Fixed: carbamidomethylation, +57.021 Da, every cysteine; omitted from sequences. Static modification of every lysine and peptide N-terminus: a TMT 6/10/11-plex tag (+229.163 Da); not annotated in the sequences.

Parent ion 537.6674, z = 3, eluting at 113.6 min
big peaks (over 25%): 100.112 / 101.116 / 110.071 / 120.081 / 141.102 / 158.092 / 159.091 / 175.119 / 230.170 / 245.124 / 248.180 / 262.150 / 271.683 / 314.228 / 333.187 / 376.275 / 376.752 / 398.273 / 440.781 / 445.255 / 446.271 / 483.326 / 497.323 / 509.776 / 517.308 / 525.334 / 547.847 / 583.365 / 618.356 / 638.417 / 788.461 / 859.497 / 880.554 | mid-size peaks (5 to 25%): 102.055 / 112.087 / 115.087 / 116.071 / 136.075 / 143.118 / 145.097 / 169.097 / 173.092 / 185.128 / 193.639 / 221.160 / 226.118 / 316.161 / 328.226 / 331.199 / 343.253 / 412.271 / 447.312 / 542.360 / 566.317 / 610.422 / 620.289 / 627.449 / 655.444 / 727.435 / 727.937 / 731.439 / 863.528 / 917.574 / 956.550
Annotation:
| m/z | ion |
|---|---|
| 175.119 | y1+ |
| 262.150 | y2+ |
| 333.187 | y3+ |
| 446.271 | y4+ |
| 517.308 | y5+ |
| 618.356 | y6+ |
| 731.439 | y7+ |
| 788.461 | y8+ |
| 859.497 | y9+ |
| 956.550 | y10+ |
| 193.639 | b1++ |
| 542.360 | b3+ |
| 271.683 | b3++ |
| 655.444 | b4+ |
| 328.226 | b4++ |
| 376.752 | b5++ |
| 412.271 | b6++ |
| 880.554 | b7+ |
| 440.781 | b7++ |
| 497.323 | b8++ |
| 547.847 | b9++ |
| 583.365 | b10++ |
| 158.092 | y1-NH3+ |
| 245.124 | y2-NH3+ |
| 316.161 | y3-NH3+ |
| 525.334 | b3-NH3+ |
| 638.417 | b4-NH3+ |
| 863.528 | b7-NH3+ |
| 627.449 | a4+ |
| 141.102 | internal PA-CO |
| 145.097 | internal TA-CO |
| 169.097 | internal PA |
| 173.092 | internal TA |
| 185.128 | internal AL |
| 226.118 | internal PAG |
| 112.087 | imm. R-NH3 |
| 230.170 | tag ion |
Assignment: RVGLPAGLTALASR, probability 99%
Modified residues: only the fixed ones | Formula: C68[13C]4H128N21[15N]O19 | Monoisotopic mass: 1609.9831 Da | Mass error: -1.7 ppm | Explained intensity: 60% | Backbone bonds with an ion: 12 of 13 | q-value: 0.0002

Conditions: The sample comes from Mus musculus. The sample: material: primary lung fibroblasts; tmt channels: control, hypoosmotic, hyperosmotic, low temperature, high temperature (duplicates) mixed in one run. The peptides come from proteins digested with trypsin. Setup: Q Exactive, HCD.